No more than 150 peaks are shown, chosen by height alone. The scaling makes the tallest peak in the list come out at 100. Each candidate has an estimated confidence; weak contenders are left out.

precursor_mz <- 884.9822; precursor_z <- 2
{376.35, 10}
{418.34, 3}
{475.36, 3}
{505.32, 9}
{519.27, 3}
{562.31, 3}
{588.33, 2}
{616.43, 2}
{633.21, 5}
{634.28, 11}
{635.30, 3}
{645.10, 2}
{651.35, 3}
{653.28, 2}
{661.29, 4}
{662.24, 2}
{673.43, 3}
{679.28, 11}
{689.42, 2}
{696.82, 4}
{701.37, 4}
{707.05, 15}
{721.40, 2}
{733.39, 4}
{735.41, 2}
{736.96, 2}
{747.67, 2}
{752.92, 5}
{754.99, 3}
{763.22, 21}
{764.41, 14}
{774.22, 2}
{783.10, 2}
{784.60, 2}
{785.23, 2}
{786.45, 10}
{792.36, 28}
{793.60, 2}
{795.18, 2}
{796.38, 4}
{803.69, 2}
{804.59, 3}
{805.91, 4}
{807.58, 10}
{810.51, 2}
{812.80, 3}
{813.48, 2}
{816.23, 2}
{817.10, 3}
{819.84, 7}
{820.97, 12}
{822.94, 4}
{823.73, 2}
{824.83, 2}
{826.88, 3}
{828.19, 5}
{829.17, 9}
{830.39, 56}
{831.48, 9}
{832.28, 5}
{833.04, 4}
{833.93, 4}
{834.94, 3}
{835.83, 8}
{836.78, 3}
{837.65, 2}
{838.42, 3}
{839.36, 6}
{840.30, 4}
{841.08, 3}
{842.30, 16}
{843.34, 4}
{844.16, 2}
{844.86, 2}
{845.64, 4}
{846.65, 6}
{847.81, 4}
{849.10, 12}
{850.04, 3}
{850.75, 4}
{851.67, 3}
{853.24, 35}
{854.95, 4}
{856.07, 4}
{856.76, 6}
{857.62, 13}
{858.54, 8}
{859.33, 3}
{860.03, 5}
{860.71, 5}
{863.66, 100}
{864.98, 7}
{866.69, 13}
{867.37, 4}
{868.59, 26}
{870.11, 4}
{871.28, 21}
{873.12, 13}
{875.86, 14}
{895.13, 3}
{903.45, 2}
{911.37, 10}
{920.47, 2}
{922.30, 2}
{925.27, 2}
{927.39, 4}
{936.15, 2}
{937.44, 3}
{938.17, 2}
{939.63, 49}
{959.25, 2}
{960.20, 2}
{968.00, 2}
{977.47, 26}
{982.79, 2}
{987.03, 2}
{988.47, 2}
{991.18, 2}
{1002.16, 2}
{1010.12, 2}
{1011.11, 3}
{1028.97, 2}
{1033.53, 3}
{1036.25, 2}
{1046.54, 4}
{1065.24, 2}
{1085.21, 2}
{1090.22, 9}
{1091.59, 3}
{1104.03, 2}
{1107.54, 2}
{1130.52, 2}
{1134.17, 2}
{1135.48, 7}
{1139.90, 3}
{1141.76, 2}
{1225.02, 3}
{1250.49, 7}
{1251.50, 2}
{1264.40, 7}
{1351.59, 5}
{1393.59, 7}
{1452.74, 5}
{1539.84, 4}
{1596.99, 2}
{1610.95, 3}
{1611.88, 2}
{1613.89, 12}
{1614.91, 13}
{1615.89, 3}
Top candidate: [TMT6plex]-STTC[Carbamidomethyl]LFPVEEK[TMT6plex]
Match confidence: very high, 99%
Molecular formula: C73[13C]8H131N15[15N]2O24S; Calculated mass: 1767.9483 Da; Error: +0.9 ppm; Intensity explained: 27%; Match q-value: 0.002; Protein match: Glutamine--fructose-6-phosphate aminotransferase [isomerizing] 1 (GFPT1, Q06210); Position in protein: 261-271; Taxon: Homo sapiens; Neutral mass: 1767.950 Da; Specificity: one end was not made by the enzyme
Labelled peaks: y5+ = 830.39, b6+ = 939.63, b5+ = 792.36, y6+ = 977.47, p-H2O++ = 875.86, y3+ = 634.28, b4+ = 679.28, y1+ = 376.35, y5+ M+1 = 831.48, y2+ = 505.32, b10+ = 1393.59, b8+ = 1135.48, y9+ = 1351.59, y10+ = 1452.74, y4+ = 733.39, b4-H2O+ = 661.29, a4+ = 651.35, b3+ = 519.27, b2+ = 418.34, y3+ M+1 = 635.30

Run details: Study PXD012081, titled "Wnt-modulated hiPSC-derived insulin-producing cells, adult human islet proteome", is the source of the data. Taxon: Homo sapiens. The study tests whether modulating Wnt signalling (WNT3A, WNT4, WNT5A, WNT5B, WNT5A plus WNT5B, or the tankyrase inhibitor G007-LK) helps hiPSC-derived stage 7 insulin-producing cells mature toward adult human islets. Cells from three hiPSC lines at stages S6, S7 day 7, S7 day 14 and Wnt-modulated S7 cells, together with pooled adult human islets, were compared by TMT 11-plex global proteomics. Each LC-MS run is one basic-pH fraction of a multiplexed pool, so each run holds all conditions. Recorded for this sample: run type: fraction series; material: hiPSC-derived pancreatic endocrine cells and adult pancreatic islets (mixed in TMT pool); extract: basic pH reversed-phase peptide fraction. The peptides result from digestion with trypsin. Acquisition details: instrument Orbitrap Fusion, fragmentation CID. Fragment m/z values are accurate only to about 0.5.